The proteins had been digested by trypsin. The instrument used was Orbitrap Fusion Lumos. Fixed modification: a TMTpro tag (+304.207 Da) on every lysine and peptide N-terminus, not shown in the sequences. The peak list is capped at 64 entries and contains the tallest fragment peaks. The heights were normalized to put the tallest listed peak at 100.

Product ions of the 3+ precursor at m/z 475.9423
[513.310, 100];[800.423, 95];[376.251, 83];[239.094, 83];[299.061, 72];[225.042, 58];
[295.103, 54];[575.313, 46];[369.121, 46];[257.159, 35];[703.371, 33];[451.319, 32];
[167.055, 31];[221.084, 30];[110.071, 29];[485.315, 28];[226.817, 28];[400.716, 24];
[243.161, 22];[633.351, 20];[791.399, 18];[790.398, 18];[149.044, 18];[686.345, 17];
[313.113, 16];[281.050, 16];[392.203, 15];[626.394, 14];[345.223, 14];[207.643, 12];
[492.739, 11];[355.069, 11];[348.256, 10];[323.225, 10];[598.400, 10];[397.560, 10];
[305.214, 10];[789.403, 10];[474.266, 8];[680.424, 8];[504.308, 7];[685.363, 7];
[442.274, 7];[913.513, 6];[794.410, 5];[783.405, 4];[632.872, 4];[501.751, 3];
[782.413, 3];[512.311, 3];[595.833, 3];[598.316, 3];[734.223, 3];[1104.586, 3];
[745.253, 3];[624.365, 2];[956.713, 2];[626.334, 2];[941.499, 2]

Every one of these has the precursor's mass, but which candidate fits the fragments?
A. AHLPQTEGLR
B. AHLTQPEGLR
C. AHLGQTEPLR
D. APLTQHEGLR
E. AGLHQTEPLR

AHLPQTEGLR, choice A. Ion matches (b and y): 11 for A, 9 for B, 7 for C, 3 for D and 1 for E.

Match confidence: 0.99
What each peak is: y3 at 345.223, y4 at 474.266, y5 at 575.313, y6 at 703.371, y7 at 800.423, y7++ at 400.716, y8 at 913.513, b1 at 376.251, b2 at 513.310, b2++ at 257.159, b3 at 626.394, y6-H2O at 685.363, y6-NH3 at 686.345, y7-H2O at 782.413, y7-NH3 at 783.405, y7-NH3++ at 392.203, a1 at 348.256, a2 at 485.315, a3 at 598.400, Imm-H at 110.071, cleaved tag at 305.214